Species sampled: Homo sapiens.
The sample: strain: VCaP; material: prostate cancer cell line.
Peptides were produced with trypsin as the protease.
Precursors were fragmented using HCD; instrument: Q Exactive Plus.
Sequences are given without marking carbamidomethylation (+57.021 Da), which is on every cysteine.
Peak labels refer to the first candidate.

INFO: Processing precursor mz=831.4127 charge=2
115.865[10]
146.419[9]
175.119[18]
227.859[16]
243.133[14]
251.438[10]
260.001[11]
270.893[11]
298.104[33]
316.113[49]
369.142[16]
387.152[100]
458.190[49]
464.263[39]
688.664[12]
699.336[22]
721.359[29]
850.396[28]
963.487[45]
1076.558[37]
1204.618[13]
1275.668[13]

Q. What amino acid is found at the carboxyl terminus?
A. Arginine, i.e. R.

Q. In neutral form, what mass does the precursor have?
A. Computed: 1660.811 Da. Method: (m/z − 1.00728) × 2.

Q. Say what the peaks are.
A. {"y1": 175.12, "y4": 464.26, "y7": 721.36, "y8": 850.40, "y9": 963.49, "y10": 1076.56, "y11": 1204.62, "y12": 1275.67, "b3": 316.11, "b4": 387.15, "b5": 458.19, "b7": 699.34, "b3-H2O": 298.10, "b4-H2O": 369.14, "internal-LE": 243.13}

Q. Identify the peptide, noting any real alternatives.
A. [+42.0106]-GSEAAQLLEAADFAAR
Chance of being right: 99%

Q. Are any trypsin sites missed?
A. No, none.